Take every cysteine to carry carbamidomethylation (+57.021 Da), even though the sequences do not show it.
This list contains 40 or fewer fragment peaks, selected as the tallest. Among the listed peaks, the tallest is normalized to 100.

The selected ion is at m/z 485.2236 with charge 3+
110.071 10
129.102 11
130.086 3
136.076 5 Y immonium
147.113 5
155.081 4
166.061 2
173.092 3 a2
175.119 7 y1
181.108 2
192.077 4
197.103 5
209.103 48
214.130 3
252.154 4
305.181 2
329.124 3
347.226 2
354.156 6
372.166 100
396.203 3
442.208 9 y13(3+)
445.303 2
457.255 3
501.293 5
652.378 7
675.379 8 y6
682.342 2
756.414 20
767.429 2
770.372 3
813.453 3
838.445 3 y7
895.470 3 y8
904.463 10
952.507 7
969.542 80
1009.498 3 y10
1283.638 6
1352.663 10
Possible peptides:
  EAEDGGGYGDSIKR (prob. 90%)
Mods: none
Mass error: +0.6 ppm
Explained intensity: 10%
Bonds covered: 6 of 13
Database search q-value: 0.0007
Measured neutral mass: 1452.649 Da
Order not shown by the fragments: A2-D4, G9-K13

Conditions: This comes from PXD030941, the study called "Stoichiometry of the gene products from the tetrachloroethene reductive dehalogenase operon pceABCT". The protease here was trypsin. What were the spectra measured on? Orbitrap Exploris 480.